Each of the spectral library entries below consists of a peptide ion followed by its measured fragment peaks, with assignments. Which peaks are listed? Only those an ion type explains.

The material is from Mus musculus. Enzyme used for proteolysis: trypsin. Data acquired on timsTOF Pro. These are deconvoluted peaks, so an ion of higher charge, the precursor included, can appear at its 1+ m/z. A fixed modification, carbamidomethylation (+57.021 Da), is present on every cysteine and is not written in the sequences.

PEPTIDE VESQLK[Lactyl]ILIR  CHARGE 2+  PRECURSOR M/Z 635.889
Peak: 401.289 / 71 = y3
Peak: 426.200 / 61 = b4-H2O
Peak: 514.368 / 70 = y4
Peak: 529.296 / 84 = a5
Peak: 557.290 / 98 = b5
Peak: 714.487 / 443 = y5
Peak: 739.395 / 25 = b6-H2O
Peak: 827.571 / 434 = y6
Peak: 870.491 / 73 = b7
Peak: 955.623 / 131 = y7
Peak: 1025.629 / 30 = y8-NH3
Peak: 1042.661 / 759 = y8
Peak: 1078.643 / 27 = b9-H2O
Peak: 1171.705 / 44 = y9
Peak: 1270.771 / 999 = prec
Chance of being right: 90%

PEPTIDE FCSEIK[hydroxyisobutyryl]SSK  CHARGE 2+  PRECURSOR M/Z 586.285
Peak: 280.115 / 19 = a2
Peak: 308.107 / 40 = b2
Peak: 321.176 / 18 = y3
Peak: 423.732 / 14 = y7-H2O++
Peak: 524.183 / 12 = b4
Peak: 535.308 / 44 = y4
Peak: 648.392 / 32 = y5
Peak: 777.443 / 32 = y6
Peak: 846.456 / 13 = y7-H2O
Peak: 851.390 / 19 = b6
Peak: 864.467 / 453 = y7
Peak: 1024.499 / 100 = y8
Peak: 1171.565 / 999 = prec
Chance of being right: 90%